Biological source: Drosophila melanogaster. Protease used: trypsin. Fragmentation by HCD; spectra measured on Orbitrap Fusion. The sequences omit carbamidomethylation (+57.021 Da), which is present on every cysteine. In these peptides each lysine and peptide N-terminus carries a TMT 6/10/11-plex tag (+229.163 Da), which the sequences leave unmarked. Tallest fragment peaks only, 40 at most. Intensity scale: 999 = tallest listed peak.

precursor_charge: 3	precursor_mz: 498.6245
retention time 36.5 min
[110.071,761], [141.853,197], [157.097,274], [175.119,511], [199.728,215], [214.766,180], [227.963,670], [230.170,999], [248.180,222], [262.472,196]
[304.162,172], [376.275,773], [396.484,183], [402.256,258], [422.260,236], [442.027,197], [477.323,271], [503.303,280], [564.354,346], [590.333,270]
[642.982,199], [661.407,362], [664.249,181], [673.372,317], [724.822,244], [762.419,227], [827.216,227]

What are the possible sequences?
TATSTAAPSTK [confident]

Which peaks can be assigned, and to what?
y1 376.275
y2 477.323
y3 564.354
y4 661.407
b2 402.256
b3 503.303
b4 590.333
b6 762.419
b5-18 673.372
intact tag 230.170

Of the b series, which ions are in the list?
b2, b3, b4 and b6.

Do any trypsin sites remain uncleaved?
No, none.